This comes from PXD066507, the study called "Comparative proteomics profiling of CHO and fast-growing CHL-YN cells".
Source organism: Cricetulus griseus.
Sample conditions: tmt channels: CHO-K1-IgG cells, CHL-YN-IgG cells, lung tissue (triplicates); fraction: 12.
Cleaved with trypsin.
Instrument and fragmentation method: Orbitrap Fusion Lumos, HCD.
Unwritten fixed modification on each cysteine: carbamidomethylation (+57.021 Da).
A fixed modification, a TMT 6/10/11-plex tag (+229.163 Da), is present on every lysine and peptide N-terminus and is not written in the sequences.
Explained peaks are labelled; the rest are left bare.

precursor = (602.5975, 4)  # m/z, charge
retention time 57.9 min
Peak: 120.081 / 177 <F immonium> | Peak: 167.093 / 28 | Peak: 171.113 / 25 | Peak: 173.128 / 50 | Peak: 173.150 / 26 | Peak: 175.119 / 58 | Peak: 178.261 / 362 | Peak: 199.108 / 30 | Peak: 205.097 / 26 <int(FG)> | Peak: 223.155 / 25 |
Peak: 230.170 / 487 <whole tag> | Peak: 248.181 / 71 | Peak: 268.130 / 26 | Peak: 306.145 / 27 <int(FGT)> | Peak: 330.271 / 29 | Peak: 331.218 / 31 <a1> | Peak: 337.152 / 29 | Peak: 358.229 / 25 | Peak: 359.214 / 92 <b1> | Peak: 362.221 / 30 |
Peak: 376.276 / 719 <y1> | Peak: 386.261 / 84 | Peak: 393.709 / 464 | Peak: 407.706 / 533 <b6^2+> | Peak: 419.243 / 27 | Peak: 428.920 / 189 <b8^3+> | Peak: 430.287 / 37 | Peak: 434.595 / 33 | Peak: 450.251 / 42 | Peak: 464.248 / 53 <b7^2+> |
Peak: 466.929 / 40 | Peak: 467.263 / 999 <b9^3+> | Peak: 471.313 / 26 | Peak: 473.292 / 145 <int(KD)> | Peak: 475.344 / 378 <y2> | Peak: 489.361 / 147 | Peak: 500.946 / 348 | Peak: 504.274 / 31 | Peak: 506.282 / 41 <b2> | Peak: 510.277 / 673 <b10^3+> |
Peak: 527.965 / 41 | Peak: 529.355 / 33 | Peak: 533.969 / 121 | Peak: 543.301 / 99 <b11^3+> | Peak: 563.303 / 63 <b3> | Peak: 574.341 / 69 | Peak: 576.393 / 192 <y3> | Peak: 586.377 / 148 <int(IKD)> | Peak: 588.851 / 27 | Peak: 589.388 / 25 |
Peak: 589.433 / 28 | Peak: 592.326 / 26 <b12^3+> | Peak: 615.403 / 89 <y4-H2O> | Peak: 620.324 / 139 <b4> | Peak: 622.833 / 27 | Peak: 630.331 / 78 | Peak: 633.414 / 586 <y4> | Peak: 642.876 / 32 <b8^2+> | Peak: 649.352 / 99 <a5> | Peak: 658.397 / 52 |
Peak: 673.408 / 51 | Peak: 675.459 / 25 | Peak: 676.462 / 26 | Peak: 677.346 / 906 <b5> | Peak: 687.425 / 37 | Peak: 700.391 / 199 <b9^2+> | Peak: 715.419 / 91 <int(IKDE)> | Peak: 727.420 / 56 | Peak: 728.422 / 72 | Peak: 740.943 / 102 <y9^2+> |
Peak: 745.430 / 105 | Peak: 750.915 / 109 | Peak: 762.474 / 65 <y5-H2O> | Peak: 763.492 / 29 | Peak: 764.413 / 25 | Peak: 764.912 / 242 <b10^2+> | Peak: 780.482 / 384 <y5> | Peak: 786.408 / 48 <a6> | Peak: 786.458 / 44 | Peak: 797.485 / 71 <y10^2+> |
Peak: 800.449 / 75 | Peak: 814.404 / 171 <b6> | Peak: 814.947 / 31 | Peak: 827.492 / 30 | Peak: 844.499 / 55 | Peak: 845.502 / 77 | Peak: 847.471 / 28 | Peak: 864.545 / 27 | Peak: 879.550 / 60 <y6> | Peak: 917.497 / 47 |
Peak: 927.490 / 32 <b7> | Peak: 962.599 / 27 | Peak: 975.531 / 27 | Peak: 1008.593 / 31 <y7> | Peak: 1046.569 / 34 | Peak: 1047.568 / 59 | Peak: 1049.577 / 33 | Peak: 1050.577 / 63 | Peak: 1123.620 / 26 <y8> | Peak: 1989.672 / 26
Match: EFGGGHIKDEVFGTVK
Estimated confidence: secure, 99%
Molecular formula: C102[13C]12H178N23[15N]3O30
Theoretical neutral mass: 2406.3516 Da
Mass error: +3.9 ppm
Share of listed intensity explained: 69%
Bond coverage: 15 of 15
Order taken from the database: none
Probably co-isolated: SLVESVPTSSVIK, charge 3, m/z 602.03; its peaks: b2 430.287, y2 489.361, b3 529.355, b4 658.397, y4 675.459, b5 745.430, b6 844.499